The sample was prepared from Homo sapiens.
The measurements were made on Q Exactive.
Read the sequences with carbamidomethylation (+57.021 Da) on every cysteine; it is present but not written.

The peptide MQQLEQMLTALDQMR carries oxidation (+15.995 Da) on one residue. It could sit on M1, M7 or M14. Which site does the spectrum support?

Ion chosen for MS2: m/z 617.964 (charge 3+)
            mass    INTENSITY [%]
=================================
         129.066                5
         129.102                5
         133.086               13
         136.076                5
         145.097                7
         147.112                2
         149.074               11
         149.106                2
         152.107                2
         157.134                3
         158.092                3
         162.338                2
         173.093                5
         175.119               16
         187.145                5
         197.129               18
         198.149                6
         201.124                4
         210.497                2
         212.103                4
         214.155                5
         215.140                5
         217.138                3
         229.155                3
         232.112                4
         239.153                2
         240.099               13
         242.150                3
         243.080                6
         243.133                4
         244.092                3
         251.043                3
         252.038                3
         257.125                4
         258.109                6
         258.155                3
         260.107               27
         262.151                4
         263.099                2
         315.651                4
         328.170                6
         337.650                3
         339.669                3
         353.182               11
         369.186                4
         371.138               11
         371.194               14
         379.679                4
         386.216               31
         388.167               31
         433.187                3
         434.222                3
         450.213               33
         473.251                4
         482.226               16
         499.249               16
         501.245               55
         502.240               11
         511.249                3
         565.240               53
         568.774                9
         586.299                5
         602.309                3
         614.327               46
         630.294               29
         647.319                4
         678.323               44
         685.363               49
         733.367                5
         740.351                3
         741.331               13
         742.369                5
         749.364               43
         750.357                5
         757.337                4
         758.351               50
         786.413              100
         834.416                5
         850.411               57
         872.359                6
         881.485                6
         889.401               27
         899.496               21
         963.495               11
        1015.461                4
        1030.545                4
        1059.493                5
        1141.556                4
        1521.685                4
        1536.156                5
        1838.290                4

For y(4) at 565.240, y(5) at 678.323 and y(7) at 850.411, M14 gives a match and placement on M7 gives none. M14 fits b(4) at 501.245, y(4) at 565.240 and y(7) at 850.411; the alternative, M1, fails to. MQQLEQMLTALDQM(ox)R, with M14 as the site.

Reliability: very high, 99%
Fragment assignments:
- 145.10: int(TA-CO)
- 158.09: y(1)-NH3
- 173.09: int(TA)
- 175.12: y(1)
- 187.15: int(LT-CO)
- 197.13: int(LT-H2O)
- 214.16: int(QL-CO)
- 215.14: int(LT)
- 232.11: a(2)
- 240.10: int(EQ-H2O)
- 242.15: int(QL)
- 243.08: b(2)-NH3
- 243.13: int(LE)
- 244.09: int(DQ)
- 257.13: int(QQ)
- 258.11: int(EQ)
- 258.16: y(2)-CH4SO
- 260.11: b(2)
- 339.67: y(5)(2+)
- 353.18: int(QLE-H2O)
- 371.14: b(3)-NH3
- 371.19: int(QLE)
- 386.22: y(3)-CH4SO
- 388.17: b(3)
- 433.19: y(3)-NH3
- 450.21: y(3)
- 473.25: y(8)-H2O(2+)
- 499.25: int(QQLE)
- 501.25: b(4)
- 502.24: int(LEQM)
- 565.24: y(4)
- 614.33: y(5)-CH4SO
- 630.29: b(5)
- 678.32: y(5)
- 685.36: y(6)-CH4SO
- 740.35: b(6)-H2O
- 741.33: b(6)-NH3
- 749.36: y(6)
- 750.36: y(6) M+1
- 758.35: b(6)
- 786.41: y(7)-CH4SO
- 850.41: y(7)
- 872.36: b(7)-NH3
- 889.40: b(7)
- 899.50: y(8)-CH4SO
- 963.50: y(8)
- 1030.55: y(9)-CH4SO